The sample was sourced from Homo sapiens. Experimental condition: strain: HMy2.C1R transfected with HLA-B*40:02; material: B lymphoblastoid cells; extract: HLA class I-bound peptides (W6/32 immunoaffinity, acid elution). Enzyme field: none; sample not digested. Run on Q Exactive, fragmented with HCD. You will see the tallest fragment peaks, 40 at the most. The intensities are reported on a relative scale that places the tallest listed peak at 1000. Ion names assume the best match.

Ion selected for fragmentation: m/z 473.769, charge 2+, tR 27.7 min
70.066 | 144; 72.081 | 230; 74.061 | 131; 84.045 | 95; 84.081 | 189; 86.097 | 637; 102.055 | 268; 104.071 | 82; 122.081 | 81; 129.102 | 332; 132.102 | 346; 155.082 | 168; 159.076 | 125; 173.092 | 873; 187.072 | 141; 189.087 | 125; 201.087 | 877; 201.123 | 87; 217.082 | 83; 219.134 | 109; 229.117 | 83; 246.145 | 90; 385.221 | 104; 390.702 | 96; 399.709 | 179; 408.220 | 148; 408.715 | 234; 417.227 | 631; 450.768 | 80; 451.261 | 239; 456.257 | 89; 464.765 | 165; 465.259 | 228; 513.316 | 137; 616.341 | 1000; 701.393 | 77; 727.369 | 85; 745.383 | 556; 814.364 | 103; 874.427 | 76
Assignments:
Imm-T: 74.06
Imm-K-17: 84.08
Imm-L/I: 86.10
y1: 132.10
y2-17: 229.12
y2: 246.15
b3: 385.22
b7-17(2+): 399.71
b7(2+): 408.22
p-18(2+): 464.77
p-17(2+): 465.26
b4: 513.32
b6: 701.39
Suggested sequence: RDLKTSNL
Confidence: 98%
Mods: none; Calculated monoisotopic mass: 945.5243 Da; Intensity explained: 26%; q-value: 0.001; Precursor neutral mass: 945.523 Da; Stretches of unproven order: R1-L3, T5-S6